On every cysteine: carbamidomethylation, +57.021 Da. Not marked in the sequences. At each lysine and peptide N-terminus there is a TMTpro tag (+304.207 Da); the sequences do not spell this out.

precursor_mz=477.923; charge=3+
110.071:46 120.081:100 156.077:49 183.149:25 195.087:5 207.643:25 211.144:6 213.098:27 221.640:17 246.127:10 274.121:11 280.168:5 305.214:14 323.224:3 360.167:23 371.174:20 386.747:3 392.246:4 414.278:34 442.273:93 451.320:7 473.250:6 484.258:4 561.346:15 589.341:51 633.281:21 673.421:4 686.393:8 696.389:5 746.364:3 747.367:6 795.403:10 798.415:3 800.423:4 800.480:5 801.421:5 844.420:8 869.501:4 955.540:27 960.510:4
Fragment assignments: 156.077 y(1); 213.098 y(2); 360.167 y(3); 473.250 y(4); 633.281 y(5); 746.364 y(6); 442.273 b(1); 221.640 b(1)²⁺; 589.341 b(2); 686.393 b(3); 195.087 y(2)-H2O; 414.278 a(1); 561.346 a(2); 183.149 internal PI-CO; 211.144 internal PI; 246.127 internal IC-CO; 274.121 internal IC; 371.174 internal PIC; 484.258 internal PICI; 110.071 Imm-H; 120.081 Imm-F; 305.214 intact tag
Assignment: HFPICIFGH
Probability: 0.99
Mods: only the fixed ones | Molecular formula: C62[13C]7H99N15[15N]2O14S | Calculated mass: 1430.7454 Da | Explained intensity: 81% | Bond coverage: 8 of 8 | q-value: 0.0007 | Termini: one end was not made by the enzyme | Order taken from the database: none

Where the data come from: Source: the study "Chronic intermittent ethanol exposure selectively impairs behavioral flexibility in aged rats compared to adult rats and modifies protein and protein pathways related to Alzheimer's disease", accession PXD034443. The sample originates from Rattus norvegicus. Young adult (8 weeks) and aged (70 weeks) rats received ethanol or water by gavage every other day ten times, then were tested for spatial memory and behavioral flexibility. Hippocampal proteomes and phosphoproteomes were compared between ethanol- and water-treated rats within each age group using TMTpro multiplexing, with one plex per age group fractionated into many runs. The sample: material: hippocampus; time: young adult (8 weeks old at start); tmt mix: ethanol gavage and water gavage rats; fraction: 18. For digestion, trypsin was used. The experiment used Q Exactive HF as its mass spectrometer.